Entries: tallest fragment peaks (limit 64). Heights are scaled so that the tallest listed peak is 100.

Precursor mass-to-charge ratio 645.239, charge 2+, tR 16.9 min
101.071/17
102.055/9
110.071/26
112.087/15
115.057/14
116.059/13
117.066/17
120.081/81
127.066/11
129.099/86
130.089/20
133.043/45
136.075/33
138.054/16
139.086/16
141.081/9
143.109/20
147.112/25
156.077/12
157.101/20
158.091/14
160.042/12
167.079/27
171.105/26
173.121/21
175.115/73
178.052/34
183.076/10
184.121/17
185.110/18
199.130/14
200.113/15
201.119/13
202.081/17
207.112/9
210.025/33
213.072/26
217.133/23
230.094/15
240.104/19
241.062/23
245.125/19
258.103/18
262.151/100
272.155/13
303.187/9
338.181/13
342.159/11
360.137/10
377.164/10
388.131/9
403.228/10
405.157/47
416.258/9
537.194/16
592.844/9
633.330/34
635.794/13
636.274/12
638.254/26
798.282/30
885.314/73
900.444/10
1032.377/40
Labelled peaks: 262.151 is y2; 638.254 is y5; 798.282 is y6; 885.314 is y7; 1032.377 is y8; 405.157 is b3; 158.091 is y1-NH3; 245.125 is y2-NH3; 133.043 is a1; 230.094 is a2; 377.164 is a3; 112.087 is immonium R-NH3; 120.081 is immonium F
Leading candidate: C(cam)PFSC(cam)TC(cam)DSR
Estimated probability: 0.99
Molecular formula: C49H76N16O19S3; Calculated monoisotopic mass: 1288.4635 Da; Bonds covered: 5 of 9; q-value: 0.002; Organism: Mus musculus; Observed mass: 1288.463 Da; Specificity: one end was not made by the enzyme

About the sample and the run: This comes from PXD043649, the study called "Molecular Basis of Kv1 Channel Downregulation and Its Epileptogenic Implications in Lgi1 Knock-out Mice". Taxon: Mus musculus. Conditions of this sample: extract: anti-Kv1.2 immunoprecipitate (CHAPS-solubilised). Proteolytic enzyme: trypsin. Instrument of acquisition: Q Exactive.